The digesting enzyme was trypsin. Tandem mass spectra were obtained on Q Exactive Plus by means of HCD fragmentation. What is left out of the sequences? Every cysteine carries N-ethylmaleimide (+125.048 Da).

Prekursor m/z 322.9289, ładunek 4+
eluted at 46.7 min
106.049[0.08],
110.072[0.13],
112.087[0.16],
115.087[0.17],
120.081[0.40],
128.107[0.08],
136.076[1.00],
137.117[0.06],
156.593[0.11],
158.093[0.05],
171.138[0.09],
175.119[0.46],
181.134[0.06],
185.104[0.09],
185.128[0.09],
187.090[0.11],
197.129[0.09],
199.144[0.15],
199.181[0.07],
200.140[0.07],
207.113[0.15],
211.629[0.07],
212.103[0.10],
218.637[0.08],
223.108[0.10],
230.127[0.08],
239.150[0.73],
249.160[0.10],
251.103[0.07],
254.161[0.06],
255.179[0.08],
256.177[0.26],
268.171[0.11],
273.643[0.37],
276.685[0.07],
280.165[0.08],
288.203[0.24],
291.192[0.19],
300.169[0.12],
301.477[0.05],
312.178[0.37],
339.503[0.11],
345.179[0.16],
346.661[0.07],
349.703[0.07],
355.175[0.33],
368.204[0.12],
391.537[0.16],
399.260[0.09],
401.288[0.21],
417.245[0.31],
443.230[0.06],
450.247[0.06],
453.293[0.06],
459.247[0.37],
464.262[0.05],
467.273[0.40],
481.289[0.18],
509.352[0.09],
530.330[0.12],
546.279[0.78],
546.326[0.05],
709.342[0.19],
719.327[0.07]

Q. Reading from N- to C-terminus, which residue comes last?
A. Arginine [R].

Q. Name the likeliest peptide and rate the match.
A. VRPNLYSFHR
Confidence in the match: 99%
Alternative assignments: nothing close

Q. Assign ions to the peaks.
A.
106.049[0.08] n/a,
110.072[0.13] Imm-H,
112.087[0.16] Imm-R-17,
115.087[0.17] n/a,
120.081[0.40] Imm-F,
128.107[0.08] n/a,
136.076[1.00] Imm-Y,
137.117[0.06] n/a,
156.593[0.11] y2^2,
158.093[0.05] y1-17,
171.138[0.09] n/a,
175.119[0.46] y1,
181.134[0.06] n/a,
185.104[0.09] n/a,
185.128[0.09] n/a,
187.090[0.11] n/a,
197.129[0.09] n/a,
199.144[0.15] n/a,
199.181[0.07] n/a,
200.140[0.07] n/a,
207.113[0.15] n/a,
211.629[0.07] n/a,
212.103[0.10] internal PN,
218.637[0.08] n/a,
223.108[0.10] internal YS-28,
230.127[0.08] y3^2,
239.150[0.73] b2-17,
249.160[0.10] n/a,
251.103[0.07] internal YS,
254.161[0.06] internal RP,
255.179[0.08] n/a,
256.177[0.26] b2,
268.171[0.11] n/a,
273.643[0.37] y4^2,
276.685[0.07] n/a,
280.165[0.08] n/a,
288.203[0.24] n/a,
291.192[0.19] n/a,
300.169[0.12] n/a,
301.477[0.05] n/a,
312.178[0.37] y2,
339.503[0.11] n/a,
345.179[0.16] y8^3,
346.661[0.07] y5-17^2,
349.703[0.07] n/a,
355.175[0.33] y5^2,
368.204[0.12] internal RPN,
391.537[0.16] n/a,
399.260[0.09] n/a,
401.288[0.21] n/a,
417.245[0.31] n/a,
443.230[0.06] n/a,
450.247[0.06] b4-17,
453.293[0.06] n/a,
459.247[0.37] y3,
464.262[0.05] n/a,
467.273[0.40] b4,
481.289[0.18] internal RPNL,
509.352[0.09] n/a,
530.330[0.12] n/a,
546.279[0.78] y4,
546.326[0.05] n/a,
709.342[0.19] y5,
719.327[0.07] n/a

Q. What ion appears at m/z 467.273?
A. The identity of the m/z 467.273 peak is b4: the first 4 residues (VRPN), charge 1+.

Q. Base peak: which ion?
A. Ion: Imm-Y. m/z: 136.076. Corresponds to the immonium ion of tyrosine.

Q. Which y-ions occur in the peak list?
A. y1, y2, y3, y4, y5 and y8.

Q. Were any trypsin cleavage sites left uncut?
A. Count: 0.